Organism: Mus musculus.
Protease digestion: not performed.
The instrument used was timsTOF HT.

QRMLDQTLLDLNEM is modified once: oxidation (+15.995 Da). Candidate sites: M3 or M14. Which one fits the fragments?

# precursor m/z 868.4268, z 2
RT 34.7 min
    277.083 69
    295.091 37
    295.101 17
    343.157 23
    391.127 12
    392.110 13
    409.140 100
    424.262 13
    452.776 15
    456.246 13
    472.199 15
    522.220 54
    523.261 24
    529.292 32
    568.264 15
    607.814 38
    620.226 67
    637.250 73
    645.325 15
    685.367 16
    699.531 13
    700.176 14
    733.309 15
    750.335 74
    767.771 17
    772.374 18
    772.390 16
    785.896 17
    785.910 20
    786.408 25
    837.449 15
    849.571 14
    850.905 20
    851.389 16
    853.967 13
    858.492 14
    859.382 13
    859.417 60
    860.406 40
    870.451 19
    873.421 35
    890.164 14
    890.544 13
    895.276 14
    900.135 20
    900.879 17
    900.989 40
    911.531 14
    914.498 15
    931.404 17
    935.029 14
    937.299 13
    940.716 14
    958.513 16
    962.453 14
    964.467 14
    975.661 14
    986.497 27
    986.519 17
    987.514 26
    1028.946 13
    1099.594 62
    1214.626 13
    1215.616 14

It sits on M14: QRMLDQTLLDLNEM[Oxidation]. Ion evidence (y3 at 409.140, y5 at 637.250 and y6 at 750.335) fits M14, not M3.

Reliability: almost certain, 99%
Peak labels:
y2-H2O	277.08
y2	295.09
y3-H2O	391.13
y3-NH3	392.11
y3	409.14
internal LDLN	456.25
y4	522.22
b4	529.29
b10 2+	607.81
y5-NH3	620.23
y5	637.25
y6-NH3	733.31
y6	750.34
b6	772.37
b13 2+	785.90
p-H2O 2+	859.42
b7	873.42
a8	958.51
y8	964.47
b8	986.52
b9	1099.59
b10	1214.63